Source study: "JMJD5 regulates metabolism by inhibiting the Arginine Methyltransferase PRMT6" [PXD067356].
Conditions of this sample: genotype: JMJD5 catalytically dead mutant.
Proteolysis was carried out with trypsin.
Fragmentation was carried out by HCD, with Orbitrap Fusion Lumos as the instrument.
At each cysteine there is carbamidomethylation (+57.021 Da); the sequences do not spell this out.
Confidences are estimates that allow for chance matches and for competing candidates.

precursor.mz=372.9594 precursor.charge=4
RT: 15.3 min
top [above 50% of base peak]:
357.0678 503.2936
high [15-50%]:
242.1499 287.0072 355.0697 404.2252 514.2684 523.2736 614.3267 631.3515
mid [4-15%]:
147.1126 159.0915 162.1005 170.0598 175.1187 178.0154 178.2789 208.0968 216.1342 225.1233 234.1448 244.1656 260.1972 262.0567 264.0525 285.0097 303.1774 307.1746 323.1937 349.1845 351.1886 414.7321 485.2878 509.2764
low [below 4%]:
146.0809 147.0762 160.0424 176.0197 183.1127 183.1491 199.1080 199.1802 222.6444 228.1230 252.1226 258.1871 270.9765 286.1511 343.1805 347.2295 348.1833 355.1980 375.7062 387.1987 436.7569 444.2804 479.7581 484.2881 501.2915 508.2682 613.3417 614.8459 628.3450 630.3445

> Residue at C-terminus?
Lysine, written K.

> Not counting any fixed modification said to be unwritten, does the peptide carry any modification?
No, nothing to report.

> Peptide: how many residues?
The peptide has 13 residues.

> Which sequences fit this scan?
1. RGHHNRLSSPISK (prob. 0.99)

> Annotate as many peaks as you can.
- b9-18^2, 514.2684
- b9^2, 523.2736
- y1, 147.1126
- b3, 351.1886
- y2, 234.1448
- b9^3, 349.1845
- a3, 323.1937
- y2-18, 216.1342
- y3, 347.2295
- y9^2, 501.2915
- b8^2, 479.7581
- y4, 444.2804
- b11^2, 628.3450
- y4^2, 222.6444